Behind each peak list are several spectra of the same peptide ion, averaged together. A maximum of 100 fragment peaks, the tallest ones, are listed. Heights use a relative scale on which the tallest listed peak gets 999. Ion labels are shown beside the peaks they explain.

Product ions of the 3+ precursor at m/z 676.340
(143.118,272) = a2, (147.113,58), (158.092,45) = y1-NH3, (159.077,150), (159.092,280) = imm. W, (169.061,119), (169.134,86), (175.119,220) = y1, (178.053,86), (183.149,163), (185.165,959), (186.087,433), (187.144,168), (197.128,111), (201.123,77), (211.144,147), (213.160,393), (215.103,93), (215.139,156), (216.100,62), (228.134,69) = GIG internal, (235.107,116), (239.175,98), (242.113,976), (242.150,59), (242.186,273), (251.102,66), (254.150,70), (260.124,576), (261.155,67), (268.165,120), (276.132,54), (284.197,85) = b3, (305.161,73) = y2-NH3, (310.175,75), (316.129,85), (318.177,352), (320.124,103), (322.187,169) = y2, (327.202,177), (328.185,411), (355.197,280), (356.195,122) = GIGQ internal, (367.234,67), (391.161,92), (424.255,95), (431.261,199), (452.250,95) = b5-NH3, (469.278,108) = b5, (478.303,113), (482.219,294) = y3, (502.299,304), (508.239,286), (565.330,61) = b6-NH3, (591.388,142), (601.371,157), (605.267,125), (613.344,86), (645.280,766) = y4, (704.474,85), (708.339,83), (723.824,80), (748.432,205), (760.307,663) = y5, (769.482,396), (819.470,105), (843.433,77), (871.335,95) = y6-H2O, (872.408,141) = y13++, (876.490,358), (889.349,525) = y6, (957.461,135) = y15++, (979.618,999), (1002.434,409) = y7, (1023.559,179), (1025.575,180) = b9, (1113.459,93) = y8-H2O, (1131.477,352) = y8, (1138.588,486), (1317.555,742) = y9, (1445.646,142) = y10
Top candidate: LGIGQLKWELEDYC[Carbamidomethyl]FR (confidence 0.99)
Chemical formula: C93H139N23O26S; Matched intensity: 34%; Bonds covered: 13 of 15; Order taken from the database: G2-I3, G4-Q5

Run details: Sample organism: Escherichia coli. Fragmentation was carried out by HCD.